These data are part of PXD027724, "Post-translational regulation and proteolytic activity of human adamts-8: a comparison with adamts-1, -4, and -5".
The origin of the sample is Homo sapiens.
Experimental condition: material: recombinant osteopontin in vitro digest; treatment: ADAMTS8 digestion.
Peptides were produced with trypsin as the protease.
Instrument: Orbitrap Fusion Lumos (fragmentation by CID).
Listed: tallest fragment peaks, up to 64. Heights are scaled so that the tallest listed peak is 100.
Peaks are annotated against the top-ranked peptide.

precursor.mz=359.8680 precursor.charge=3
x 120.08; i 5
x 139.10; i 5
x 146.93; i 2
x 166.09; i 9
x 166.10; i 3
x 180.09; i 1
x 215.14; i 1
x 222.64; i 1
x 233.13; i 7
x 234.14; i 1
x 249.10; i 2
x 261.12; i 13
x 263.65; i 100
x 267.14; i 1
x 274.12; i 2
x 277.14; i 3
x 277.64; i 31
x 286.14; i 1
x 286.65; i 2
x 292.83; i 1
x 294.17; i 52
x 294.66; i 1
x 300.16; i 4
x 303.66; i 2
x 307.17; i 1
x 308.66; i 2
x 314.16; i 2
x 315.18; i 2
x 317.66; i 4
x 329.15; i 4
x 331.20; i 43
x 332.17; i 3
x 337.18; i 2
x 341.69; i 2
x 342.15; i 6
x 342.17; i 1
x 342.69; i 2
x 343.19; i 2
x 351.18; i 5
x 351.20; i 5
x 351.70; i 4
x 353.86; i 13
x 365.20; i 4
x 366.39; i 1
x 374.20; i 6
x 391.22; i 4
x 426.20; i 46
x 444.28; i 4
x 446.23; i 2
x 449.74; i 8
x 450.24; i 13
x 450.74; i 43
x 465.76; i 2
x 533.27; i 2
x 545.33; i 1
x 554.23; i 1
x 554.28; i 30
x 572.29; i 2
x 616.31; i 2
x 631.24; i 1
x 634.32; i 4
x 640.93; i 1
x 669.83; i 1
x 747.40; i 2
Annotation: y2 +SK (234.14), y3 +P (331.20), y3²⁺ (166.10), y4 +L (444.28), y4²⁺ (222.64), y5 +T (545.33), y8²⁺ +KQE (465.76), b4 (533.27), b4²⁺ (267.14), b5 +T (634.32), b5²⁺ (317.66), b6 +L (747.40), b6²⁺ (374.20), b5-H2O (616.31), b5-H2O²⁺ (308.66), b6-H2O²⁺ (365.20), prec-H2O³⁺ (353.86), imm. F (120.08)
Peptide call: FKQETLPSK
Assignment confidence: 0.95
PTMs: none | Molecular formula: C49H80N12O15 | Calculated mass: 1076.5866 Da | Share of listed intensity explained: 19% | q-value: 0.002 | Protein match: Osteopontin (SPP1, P10451) | Location: 69-77 | Organism: Homo sapiens | Observed mass: 1076.582 Da | Peptide ends: one end was not made by the enzyme | Order not shown by the fragments: K2-E4, S8-K9